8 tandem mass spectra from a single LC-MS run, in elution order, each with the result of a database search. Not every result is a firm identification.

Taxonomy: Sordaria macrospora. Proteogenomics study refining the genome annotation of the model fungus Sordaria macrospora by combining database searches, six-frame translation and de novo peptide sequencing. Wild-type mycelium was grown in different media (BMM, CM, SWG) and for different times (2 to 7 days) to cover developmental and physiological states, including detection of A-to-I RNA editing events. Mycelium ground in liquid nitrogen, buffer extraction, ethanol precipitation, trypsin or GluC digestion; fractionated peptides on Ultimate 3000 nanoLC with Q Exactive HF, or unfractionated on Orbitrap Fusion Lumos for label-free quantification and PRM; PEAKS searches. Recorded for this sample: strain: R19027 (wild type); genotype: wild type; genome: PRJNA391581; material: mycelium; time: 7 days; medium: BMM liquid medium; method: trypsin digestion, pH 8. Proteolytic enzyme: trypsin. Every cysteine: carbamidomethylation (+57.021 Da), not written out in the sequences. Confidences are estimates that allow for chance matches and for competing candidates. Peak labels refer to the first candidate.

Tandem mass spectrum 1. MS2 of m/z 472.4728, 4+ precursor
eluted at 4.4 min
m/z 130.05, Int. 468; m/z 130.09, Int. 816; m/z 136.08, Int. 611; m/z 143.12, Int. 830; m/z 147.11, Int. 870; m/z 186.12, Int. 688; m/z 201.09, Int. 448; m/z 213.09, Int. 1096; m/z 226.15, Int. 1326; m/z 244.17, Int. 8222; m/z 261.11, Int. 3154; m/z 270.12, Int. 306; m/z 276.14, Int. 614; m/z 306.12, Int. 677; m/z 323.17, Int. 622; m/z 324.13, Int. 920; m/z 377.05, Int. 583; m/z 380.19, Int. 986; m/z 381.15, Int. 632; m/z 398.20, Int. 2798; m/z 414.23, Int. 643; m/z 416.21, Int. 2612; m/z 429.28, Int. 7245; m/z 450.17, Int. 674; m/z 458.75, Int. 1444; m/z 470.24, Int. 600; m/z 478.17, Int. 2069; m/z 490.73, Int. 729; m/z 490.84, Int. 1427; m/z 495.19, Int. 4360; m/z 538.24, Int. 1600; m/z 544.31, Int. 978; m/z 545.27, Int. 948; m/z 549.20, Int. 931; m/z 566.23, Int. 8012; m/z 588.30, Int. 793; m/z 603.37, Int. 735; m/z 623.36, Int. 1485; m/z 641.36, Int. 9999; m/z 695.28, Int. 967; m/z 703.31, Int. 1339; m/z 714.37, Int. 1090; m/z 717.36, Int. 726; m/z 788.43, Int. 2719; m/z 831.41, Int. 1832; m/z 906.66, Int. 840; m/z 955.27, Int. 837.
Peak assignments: 130.09 y(1)-NH3; 147.11 y(1); 186.12 internal GK; 201.09 internal AE; 213.09 internal PD; 226.15 y(2)-H2O; 244.17 y(2); 276.14 internal M(+15.99)K; 306.12 b(3)-H2O; 324.13 b(3); 381.15 b(4); 398.20 y(10)³⁺; 429.28 y(4); 478.17 b(5)-NH3; 495.19 b(5); 538.24 a(6); 544.31 y(5); 549.20 b(6)-NH3; 566.23 b(6); 588.30 y(10)-NH3²⁺; 641.36 y(6); 695.28 b(7); 788.43 y(7)
Peptide: ADHGNAEEM(+15.99)KFPDGKPK, 99%
PTMs: oxidation on M9
Error: -0.4 ppm
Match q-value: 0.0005
Protein: 2,3-bisphosphoglycerate-independent phosphoglycerate mutase (SMACR_03693, A0A8S9A4J1)
Stretches of unproven order: A1-H3, E8-K10, G14-K15

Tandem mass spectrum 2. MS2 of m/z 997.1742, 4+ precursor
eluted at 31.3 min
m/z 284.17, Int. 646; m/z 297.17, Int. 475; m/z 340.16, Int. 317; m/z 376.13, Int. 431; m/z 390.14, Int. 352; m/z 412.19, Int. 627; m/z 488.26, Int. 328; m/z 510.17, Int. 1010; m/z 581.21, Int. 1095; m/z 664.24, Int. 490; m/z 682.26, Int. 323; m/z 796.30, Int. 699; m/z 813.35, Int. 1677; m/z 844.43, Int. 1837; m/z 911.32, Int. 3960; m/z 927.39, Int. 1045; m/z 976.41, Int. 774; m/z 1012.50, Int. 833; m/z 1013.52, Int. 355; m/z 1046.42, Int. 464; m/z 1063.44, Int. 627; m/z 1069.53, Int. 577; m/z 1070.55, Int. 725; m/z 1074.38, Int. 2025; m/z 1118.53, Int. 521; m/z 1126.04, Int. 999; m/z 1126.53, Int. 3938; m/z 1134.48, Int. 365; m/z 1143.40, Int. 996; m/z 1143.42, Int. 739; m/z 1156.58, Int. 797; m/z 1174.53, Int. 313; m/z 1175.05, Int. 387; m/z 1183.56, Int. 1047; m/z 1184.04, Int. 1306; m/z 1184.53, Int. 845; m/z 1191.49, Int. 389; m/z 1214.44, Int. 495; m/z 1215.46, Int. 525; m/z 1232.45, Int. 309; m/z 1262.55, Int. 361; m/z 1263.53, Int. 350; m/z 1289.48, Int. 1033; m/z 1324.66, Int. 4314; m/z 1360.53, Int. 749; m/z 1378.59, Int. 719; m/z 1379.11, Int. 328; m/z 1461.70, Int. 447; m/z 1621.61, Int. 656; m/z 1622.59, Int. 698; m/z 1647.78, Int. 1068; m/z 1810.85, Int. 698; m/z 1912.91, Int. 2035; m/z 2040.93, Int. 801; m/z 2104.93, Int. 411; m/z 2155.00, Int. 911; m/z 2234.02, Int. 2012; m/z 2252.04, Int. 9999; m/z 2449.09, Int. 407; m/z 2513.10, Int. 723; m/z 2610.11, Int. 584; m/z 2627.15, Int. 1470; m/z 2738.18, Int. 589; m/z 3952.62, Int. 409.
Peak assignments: 284.17 y(2); 297.17 b(3)-H3PO4; 340.16 internal PNQ; 376.13 internal NM(+15.99)N; 390.14 b(7)-NH3²⁺; 412.19 b(4)-H3PO4; 488.26 y(4); 510.17 b(4); 581.21 b(5); 664.24 b(6)-H2O; 682.26 b(6); 796.30 b(7); 813.35 b(8)-H3PO4; 844.43 y(8); 911.32 b(8); 976.41 b(9)-H3PO4; 1063.44 b(10)-H3PO4; 1069.53 y(11); 1074.38 b(9); 1126.04 y(22)²⁺; 1134.48 b(11)-H3PO4; 1143.40 b(10)-H2O; 1156.58 y(12); 1174.53 y(23)-NH3²⁺; 1191.49 b(12)-H3PO4; 1214.44 b(11)-H2O; 1232.45 b(11); 1262.55 b(13)-H3PO4; 1289.48 b(12); 1324.66 y(14); 1360.53 b(13); 1461.70 y(15); 1621.61 b(15); 1647.78 y(17); 1810.85 y(18); 2234.02 y(22)-NH3
Peptide: RAS(+79.97)DATNDYSAGANM(+15.99)NPNQTYGEHPASGPAPSTAGFHK, 95%
PTMs: phosphorylation on S3 and oxidation on M15
Error: -2.1 ppm
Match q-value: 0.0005
Protein: Uncharacterized protein (SMACR_06048, A0A8S8ZJW9)
Stretches of unproven order: R1-D4, S10-A11, N14-M15, P17-T20, G22-E23, P25-A26, G28-A30, P31-A34, G35-F36, H37-K38

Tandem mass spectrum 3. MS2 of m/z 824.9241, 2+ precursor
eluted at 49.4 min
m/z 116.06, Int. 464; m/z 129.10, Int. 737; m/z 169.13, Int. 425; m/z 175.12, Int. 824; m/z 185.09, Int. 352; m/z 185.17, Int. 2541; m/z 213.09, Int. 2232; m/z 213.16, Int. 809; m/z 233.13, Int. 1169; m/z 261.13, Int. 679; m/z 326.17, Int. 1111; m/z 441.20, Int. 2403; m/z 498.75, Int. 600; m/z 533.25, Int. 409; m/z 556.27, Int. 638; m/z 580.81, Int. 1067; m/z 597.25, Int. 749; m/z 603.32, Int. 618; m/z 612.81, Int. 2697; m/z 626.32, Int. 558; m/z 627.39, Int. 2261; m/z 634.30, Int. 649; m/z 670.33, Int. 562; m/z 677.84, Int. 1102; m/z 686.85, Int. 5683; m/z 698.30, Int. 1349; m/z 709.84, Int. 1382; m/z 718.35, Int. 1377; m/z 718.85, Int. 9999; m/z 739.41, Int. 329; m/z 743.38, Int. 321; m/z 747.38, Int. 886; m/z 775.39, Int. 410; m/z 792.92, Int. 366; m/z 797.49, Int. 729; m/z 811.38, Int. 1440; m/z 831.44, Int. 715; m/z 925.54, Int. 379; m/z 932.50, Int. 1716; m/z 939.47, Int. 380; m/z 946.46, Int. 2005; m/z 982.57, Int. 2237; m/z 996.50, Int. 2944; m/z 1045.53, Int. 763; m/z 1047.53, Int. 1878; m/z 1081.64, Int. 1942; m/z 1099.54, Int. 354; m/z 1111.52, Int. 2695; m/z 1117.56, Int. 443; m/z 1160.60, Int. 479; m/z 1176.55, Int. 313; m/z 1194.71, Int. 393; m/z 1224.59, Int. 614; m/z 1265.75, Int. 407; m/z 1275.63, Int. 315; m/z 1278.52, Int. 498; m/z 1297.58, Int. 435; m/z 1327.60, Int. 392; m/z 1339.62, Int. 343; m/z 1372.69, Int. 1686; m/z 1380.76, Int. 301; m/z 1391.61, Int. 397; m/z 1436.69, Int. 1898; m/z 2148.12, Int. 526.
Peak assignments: 175.12 y(1); 185.09 internal PD-CO; 185.17 a(2); 213.09 internal PD; 213.16 b(2); 326.17 internal IPD; 441.20 internal PDLN(+0.98); 498.75 y(9)²⁺; 533.25 y(5)-CH4SO; 556.27 y(10)²⁺; 580.81 y(11)-CH4SO²⁺; 597.25 y(5); 612.81 y(11)²⁺; 626.32 internal PDLN(+0.98)GK; 634.30 y(6)-CH4SO; 670.33 y(12)²⁺; 686.85 y(13)-CH4SO²⁺; 698.30 y(6); 709.84 y(13)-H2O²⁺; 718.85 y(13)²⁺; 747.38 y(7)-CH4SO; 775.39 y(14)²⁺; 811.38 y(7); 932.50 y(9)-CH4SO; 939.47 y(8); 996.50 y(9); 1047.53 y(10)-CH4SO; 1111.52 y(10); 1160.60 y(11)-CH4SO; 1224.59 y(11); 1372.69 y(13)-CH4SO; 1436.69 y(13)
Peptide: VIPDLN(+0.98)GKLTGMSM(+15.99)R, 50%; or VIPDLN(+0.98)GKLTGM(+15.99)SMR, 45%
Protein: Glyceraldehyde-3-phosphate dehydrogenase (GPD, Q8WZN0)

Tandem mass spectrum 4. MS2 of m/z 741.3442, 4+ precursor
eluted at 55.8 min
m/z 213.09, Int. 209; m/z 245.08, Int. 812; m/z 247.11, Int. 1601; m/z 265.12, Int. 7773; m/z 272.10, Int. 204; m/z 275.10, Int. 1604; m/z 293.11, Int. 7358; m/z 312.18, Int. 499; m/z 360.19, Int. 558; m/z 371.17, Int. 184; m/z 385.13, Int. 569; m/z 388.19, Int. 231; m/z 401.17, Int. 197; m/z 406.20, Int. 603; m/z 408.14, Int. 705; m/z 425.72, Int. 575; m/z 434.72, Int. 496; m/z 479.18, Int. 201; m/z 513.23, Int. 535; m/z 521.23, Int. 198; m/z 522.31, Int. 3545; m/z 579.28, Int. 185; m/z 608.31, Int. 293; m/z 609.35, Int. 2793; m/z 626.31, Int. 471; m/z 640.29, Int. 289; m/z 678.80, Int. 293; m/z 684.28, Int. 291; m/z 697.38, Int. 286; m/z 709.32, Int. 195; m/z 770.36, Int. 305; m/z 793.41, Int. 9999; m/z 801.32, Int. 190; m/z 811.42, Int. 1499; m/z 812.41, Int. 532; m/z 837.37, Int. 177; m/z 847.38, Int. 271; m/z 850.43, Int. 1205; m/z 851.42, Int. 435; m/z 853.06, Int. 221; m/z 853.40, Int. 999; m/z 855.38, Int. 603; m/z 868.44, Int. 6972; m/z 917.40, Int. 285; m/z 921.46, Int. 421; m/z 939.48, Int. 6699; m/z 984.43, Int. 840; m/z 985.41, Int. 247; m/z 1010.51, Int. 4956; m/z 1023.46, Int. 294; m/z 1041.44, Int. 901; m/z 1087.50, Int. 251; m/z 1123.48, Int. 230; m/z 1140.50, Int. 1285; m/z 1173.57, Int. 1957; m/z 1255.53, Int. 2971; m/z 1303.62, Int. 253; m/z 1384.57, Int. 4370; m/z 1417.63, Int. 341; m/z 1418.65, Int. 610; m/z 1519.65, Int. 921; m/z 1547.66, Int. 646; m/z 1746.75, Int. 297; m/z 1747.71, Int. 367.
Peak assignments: 213.09 internal PD; 245.08 internal DE; 265.12 a(2); 275.10 b(2)-H2O; 293.11 b(2); 312.18 y(2); 385.13 internal PDGD; 388.19 b(3)-H2O; 401.17 internal EGVD; 406.20 b(3); 408.14 internal DEY; 425.72 y(7)-H2O²⁺; 434.72 y(7)²⁺; 479.18 internal DEYA; 513.23 internal PDGDK; 522.31 y(4); 609.35 y(5); 709.32 y(12)²⁺; 793.41 y(6)-H2O; 811.42 y(6); 850.43 y(7)-H2O; 851.42 y(7)-NH3; 853.06 y(23)³⁺; 868.44 y(7); 921.46 y(8)-H2O; 939.48 y(8); 1010.51 y(9); 1173.57 y(10); 1417.63 y(12)
Peptide: EYIPDGDKLDNEGVDEYAAGW(+15.99)SPLHR, 40%

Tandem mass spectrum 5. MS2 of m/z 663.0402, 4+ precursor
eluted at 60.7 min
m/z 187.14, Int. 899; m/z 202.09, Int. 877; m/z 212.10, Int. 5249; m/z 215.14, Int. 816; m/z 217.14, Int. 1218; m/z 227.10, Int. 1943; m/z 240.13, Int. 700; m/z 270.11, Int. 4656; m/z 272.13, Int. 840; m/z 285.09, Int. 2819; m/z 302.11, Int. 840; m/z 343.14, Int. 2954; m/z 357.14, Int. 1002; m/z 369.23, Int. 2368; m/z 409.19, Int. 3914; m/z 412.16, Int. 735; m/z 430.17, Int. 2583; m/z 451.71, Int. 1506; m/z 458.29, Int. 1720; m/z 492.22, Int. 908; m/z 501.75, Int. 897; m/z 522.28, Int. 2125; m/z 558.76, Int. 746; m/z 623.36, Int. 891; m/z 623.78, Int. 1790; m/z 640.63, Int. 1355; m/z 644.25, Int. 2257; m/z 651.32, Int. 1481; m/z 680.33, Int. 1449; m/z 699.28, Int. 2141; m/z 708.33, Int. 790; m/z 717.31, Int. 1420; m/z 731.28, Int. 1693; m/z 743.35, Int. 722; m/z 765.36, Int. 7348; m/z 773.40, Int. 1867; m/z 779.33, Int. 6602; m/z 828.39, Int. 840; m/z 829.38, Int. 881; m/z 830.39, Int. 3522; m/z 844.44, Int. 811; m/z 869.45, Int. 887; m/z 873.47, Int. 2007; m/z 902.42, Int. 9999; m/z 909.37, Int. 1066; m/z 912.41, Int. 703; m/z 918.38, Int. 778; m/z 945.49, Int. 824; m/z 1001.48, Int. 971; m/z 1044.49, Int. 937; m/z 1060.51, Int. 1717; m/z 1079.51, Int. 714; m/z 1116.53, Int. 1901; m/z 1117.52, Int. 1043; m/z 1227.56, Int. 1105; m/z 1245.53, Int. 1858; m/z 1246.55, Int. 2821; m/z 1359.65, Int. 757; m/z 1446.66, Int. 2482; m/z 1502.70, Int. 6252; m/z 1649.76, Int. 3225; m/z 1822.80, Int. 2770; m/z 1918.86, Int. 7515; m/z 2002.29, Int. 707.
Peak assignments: 212.10 internal PN; 270.11 internal PGD; 272.13 y(2); 302.11 b(2); 343.14 internal PNM; 357.14 internal SPGD; 409.19 y(3); 430.17 internal PNMS; 451.71 y(7)²⁺; 522.28 y(4); 558.76 y(9)²⁺; 644.25 b(5); 651.32 y(5); 731.28 b(6); 765.36 y(6); 902.42 y(7); 1001.48 y(8); 1227.56 y(10)-H2O; 1502.70 y(13); 1649.76 y(14); 1918.86 y(17)
Peptide: WDPNMSPGDFGSLEDVHNEIHD(-18.01)R, 85%
PTMs: dehydration on D22
Error: -1.3 ppm
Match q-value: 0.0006
Protein: tyrosinase (SMACR_01459, A0A8S8ZTB1)
Stretches of unproven order: W1-D2, P3-M5, P7-D9, G11-E14, D22-R23

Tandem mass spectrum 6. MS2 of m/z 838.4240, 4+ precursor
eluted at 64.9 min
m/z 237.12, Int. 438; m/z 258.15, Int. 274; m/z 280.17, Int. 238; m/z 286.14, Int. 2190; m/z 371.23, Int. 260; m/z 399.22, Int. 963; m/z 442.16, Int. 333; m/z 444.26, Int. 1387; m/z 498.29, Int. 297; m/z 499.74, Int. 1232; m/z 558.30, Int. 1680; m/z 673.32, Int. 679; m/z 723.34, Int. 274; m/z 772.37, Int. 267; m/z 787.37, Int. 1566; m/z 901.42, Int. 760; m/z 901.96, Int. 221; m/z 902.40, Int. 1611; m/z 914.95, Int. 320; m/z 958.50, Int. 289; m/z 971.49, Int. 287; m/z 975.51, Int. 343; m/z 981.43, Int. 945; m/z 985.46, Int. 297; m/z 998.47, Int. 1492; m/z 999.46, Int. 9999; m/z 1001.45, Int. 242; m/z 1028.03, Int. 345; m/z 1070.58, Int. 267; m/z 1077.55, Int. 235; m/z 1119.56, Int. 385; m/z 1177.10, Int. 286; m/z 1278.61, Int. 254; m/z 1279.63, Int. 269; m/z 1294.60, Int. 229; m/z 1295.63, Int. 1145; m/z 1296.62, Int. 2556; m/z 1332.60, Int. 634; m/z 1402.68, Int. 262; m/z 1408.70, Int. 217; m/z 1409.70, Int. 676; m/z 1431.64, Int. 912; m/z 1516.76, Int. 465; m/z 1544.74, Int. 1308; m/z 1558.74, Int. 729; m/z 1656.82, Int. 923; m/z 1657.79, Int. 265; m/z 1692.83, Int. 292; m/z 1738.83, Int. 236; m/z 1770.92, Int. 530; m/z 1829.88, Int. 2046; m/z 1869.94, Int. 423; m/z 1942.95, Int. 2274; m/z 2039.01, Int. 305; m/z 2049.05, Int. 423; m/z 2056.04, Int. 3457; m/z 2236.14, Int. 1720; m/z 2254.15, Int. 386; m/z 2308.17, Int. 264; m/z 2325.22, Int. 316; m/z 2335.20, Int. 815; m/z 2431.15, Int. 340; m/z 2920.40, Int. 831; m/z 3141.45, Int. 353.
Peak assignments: 258.15 a(3); 286.14 b(3); 371.23 a(4); 399.22 b(4); 444.26 y(4); 498.29 b(5); 499.74 y(9)²⁺; 558.30 y(5); 673.32 y(6); 787.37 y(7); 901.42 y(8); 981.43 y(9)-NH3; 985.46 b(9); 998.47 y(9); 1077.55 y(19)-H2O²⁺; 1177.10 b(21)²⁺; 1278.61 y(12)-NH3; 1295.63 y(12); 1296.62 y(23)-NH3²⁺; 1408.70 y(13); 1692.83 b(15); 1829.88 b(16); 1869.94 y(17)-NH3; 1942.95 b(17); 2039.01 b(18)-NH3; 2056.04 b(18); 2236.14 b(20)-H2O; 2254.15 b(20); 2335.20 b(21)-H2O
Peptide: ADVLVDENEPPRELN(+0.98)HILPTVPNNDNPATR, 75%; or ADVLVDEN(+0.98)EPPRELNHILPTVPNNDNPATR, 10%
Protein: PH domain-containing protein (SMACR_06313, A0A8S9A2Y7)

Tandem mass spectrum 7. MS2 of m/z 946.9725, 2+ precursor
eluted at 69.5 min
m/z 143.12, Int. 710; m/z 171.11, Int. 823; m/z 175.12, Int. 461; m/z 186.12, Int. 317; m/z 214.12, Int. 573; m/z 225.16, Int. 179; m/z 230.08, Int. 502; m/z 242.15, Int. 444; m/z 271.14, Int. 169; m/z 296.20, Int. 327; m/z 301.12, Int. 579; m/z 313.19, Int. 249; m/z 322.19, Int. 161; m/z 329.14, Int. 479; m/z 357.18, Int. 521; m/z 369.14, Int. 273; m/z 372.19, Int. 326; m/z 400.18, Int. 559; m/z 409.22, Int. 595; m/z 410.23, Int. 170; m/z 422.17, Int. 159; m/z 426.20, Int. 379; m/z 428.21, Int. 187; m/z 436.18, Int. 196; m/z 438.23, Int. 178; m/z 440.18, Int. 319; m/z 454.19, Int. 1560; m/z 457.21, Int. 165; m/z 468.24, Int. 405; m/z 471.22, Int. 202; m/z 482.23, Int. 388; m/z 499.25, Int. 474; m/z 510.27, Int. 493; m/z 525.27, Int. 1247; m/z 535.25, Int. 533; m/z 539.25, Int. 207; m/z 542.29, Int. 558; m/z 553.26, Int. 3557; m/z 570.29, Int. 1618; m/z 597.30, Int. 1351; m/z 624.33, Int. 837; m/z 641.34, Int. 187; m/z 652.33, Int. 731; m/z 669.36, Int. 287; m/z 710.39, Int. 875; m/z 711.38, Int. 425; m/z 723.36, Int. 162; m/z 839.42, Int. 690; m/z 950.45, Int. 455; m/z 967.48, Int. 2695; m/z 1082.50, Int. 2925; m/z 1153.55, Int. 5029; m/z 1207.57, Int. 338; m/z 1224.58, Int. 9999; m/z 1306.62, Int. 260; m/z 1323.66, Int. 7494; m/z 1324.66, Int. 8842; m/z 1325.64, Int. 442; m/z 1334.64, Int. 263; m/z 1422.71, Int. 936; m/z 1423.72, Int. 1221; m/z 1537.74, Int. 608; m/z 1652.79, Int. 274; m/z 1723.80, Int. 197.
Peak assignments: 143.12 a(2); 171.11 b(2); 175.12 y(1); 186.12 internal NV-CO; 214.12 internal NV; 230.08 internal N(+0.98)N; 242.15 b(3); 301.12 internal AN(+0.98)N; 313.19 internal NVV; 322.19 y(2); 329.14 internal N(+0.98)NV; 357.18 b(4); 409.22 y(3); 428.21 internal N(+0.98)NVV; 454.19 b(5)-NH3; 471.22 b(5); 510.27 y(4); 542.29 a(6); 553.26 b(6)-NH3; 570.29 b(6); 597.30 y(5); 652.33 b(7)-NH3; 669.36 b(7); 710.39 y(6); 723.36 b(8)-NH3; 839.42 y(7); 950.45 y(8)-NH3; 967.48 y(8); 1082.50 y(9); 1153.55 y(10); 1207.57 y(11)-NH3; 1224.58 y(11); 1306.62 y(12)-NH3; 1323.66 y(12); 1324.66 y(12) iso1; 1422.71 y(13); 1423.72 y(13) iso1
Peptide: GLAN(+0.98)NVVAADQELSTSFR, 95%; or GLANN(+0.98)VVAADQELSTSFR, 5%
PTMs: deamidation on N4
Error: +1.5 ppm
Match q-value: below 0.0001
Protein: Glycolipid transfer protein domain-containing protein (SMACR_01205, A0A8S8ZVZ2)
Stretches of unproven order: G1-L2

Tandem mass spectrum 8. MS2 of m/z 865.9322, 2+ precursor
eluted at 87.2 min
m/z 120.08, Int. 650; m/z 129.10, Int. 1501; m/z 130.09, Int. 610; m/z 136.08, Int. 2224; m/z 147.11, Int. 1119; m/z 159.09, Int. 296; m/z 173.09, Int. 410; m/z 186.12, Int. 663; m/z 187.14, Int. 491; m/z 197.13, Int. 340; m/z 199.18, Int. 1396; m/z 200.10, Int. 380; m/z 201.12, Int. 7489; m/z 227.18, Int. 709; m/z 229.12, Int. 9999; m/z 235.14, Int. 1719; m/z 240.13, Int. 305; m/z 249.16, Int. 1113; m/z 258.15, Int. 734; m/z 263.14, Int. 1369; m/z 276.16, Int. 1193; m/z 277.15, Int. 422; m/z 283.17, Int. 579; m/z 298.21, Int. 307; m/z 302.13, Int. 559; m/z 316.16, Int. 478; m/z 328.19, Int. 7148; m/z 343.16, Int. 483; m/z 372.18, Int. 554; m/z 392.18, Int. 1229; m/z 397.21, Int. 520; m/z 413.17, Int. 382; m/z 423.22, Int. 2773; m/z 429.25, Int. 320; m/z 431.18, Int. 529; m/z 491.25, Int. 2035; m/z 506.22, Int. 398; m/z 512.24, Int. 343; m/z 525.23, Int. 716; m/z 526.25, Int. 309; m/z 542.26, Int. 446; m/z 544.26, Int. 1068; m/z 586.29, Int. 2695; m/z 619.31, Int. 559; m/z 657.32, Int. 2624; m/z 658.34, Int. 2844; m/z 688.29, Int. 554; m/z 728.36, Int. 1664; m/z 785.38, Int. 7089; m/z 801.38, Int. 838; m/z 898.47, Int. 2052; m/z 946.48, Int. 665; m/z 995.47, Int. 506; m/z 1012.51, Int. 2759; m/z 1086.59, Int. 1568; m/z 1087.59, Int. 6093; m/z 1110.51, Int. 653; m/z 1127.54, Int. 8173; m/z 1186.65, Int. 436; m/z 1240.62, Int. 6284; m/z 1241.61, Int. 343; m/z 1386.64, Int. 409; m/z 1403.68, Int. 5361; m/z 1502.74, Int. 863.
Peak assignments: 120.08 imm F; 129.10 y(1)-H2O; 130.09 y(1)-NH3; 136.08 imm Y; 147.11 y(1); 200.10 internal GAA; 201.12 a(2); 229.12 b(2); 235.14 internal VY-CO; 249.16 internal YL-CO; 258.15 y(2)-H2O; 263.14 internal VY; 276.16 y(2); 277.15 internal YL; 328.19 b(3); 343.16 internal LN(+0.98)N; 392.18 internal YLN(+0.98); 423.22 y(3); 491.25 b(4); 506.22 internal YLN(+0.98)N; 586.29 y(4); 657.32 y(5); 728.36 y(6); 785.38 y(7); 898.47 y(8); 946.48 b(8); 1012.51 y(9); 1110.51 y(10)-NH3; 1127.54 y(10); 1240.62 y(11); 1403.68 y(12)
Peptide: DIVYLN(+0.98)NLGAAYFEK, 99%
PTMs: deamidation on N6
Error: -3.7 ppm
Protein: STI1 domain-containing protein (SMACR_01394, A0A8S8ZUE7)
Stretches of unproven order: D1-I2